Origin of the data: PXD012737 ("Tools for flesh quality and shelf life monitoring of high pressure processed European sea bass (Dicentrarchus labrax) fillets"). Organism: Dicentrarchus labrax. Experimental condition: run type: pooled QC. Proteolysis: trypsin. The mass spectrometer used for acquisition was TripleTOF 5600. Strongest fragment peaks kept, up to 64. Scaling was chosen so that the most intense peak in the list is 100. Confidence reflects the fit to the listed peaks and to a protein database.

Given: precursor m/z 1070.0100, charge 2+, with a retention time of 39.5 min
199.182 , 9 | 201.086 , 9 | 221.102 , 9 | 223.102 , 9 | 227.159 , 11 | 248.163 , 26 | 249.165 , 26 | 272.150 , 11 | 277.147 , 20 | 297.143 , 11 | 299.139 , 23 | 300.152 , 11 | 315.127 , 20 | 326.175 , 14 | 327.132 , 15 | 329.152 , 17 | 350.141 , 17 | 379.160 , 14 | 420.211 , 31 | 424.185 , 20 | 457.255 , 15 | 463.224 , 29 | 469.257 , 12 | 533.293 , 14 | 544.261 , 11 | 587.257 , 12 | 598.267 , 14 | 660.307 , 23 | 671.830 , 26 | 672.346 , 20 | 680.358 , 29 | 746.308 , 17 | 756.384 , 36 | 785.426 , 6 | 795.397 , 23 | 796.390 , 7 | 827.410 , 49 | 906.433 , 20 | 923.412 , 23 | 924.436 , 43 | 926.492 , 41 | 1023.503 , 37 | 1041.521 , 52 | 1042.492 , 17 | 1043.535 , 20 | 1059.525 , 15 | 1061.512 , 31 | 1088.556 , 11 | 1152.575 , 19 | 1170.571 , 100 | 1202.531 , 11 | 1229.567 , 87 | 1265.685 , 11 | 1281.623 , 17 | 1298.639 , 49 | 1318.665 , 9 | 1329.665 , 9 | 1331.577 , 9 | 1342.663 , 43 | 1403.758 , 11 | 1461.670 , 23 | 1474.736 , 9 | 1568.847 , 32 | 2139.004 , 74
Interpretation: LYGEQSYQFVEDFLGDTK (0.90)
Modifications: none | Calculated mass: 2137.9844 Da | Mass error: +9.8 ppm | Bond coverage: 11 of 17 | Order not fixed by the main ion series: L1-E4, Q5-S6, G15-D16, T17-K18
Annotation:
199.182 , 9 = ? | 201.086 , 9 = ? | 221.102 , 9 = ? | 223.102 , 9 = ? | 227.159 , 11 = ? | 248.163 , 26 = y2 | 249.165 , 26 = a2 | 272.150 , 11 = ? | 277.147 , 20 = ? | 297.143 , 11 = ? | 299.139 , 23 = ? | 300.152 , 11 = ? | 315.127 , 20 = ? | 326.175 , 14 = ? | 327.132 , 15 = ? | 329.152 , 17 = ? | 350.141 , 17 = ? | 379.160 , 14 = ? | 420.211 , 31 = y4 | 424.185 , 20 = ? | 457.255 , 15 = ? | 463.224 , 29 = b4 | 469.257 , 12 = ? | 533.293 , 14 = y5 | 544.261 , 11 = ? | 587.257 , 12 = ? | 598.267 , 14 = ? | 660.307 , 23 = b6-H2O | 671.830 , 26 = ? | 672.346 , 20 = ? | 680.358 , 29 = y6 | 746.308 , 17 = ? | 756.384 , 36 = ? | 785.426 , 6 = ? | 795.397 , 23 = y7 | 796.390 , 7 = ? | 827.410 , 49 = ? | 906.433 , 20 = y8-H2O | 923.412 , 23 = y16-NH3^2+ | 924.436 , 43 = y8 | 926.492 , 41 = ? | 1023.503 , 37 = y9 | 1041.521 , 52 = ? | 1042.492 , 17 = ? | 1043.535 , 20 = ? | 1059.525 , 15 = ? | 1061.512 , 31 = parent-NH3^2+ | 1088.556 , 11 = ? | 1152.575 , 19 = y10-H2O | 1170.571 , 100 = y10 | 1202.531 , 11 = ? | 1229.567 , 87 = ? | 1265.685 , 11 = ? | 1281.623 , 17 = y11-NH3 | 1298.639 , 49 = y11 | 1318.665 , 9 = ? | 1329.665 , 9 = ? | 1331.577 , 9 = ? | 1342.663 , 43 = ? | 1403.758 , 11 = ? | 1461.670 , 23 = y12 | 1474.736 , 9 = ? | 1568.847 , 32 = ? | 2139.004 , 74 = parent